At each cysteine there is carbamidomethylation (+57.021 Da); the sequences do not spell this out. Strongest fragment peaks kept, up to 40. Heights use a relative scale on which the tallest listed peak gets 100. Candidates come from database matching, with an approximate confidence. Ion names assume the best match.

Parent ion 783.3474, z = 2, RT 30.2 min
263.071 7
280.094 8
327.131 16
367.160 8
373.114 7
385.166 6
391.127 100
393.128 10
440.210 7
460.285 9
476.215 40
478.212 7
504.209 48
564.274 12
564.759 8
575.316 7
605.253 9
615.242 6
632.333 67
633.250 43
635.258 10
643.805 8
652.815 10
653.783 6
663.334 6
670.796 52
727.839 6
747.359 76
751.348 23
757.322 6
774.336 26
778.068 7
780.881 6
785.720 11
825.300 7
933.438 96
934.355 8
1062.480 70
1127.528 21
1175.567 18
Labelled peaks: y4+ (460.29), y5+ (575.32), y6+ (632.33), y7+ (747.36), y8+ (933.44), y9+ (1062.48), y10+ (1175.57), b2+ (263.07), b3+ (391.13), b4+ (504.21), b5+ (633.25), b7+ (934.36), y11-NH3++ (643.81), b3-CH4SO+ (327.13), b3-H2O+ (373.11), b4-CH4SO+ (440.21), b5-H2O+ (615.24), a4+ (476.22), a5+ (605.25), p-CH4SO++ (751.35), p-H2O++ (774.34)
Interpretation: M[Oxidation]DQIEWDGDTALR
Match probability: 0.99
Alternative assignments: none in contention
Elemental formula: C65H100N18O25S
Calculated mass: 1564.6828 Da
Share of listed intensity explained: 77%
Observed mass: 1564.680 Da
Residues whose order the peaks leave open: M1-D2, T10-R13

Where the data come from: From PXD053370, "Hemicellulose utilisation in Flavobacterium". Source organism: Flavobacterium sp. F52. Sample details: strain: DSM2064 (UW101); material: whole cells; medium: minimal A medium with xyloglucan. enzyme=trypsin. Tandem mass spectra were obtained on Orbitrap Fusion.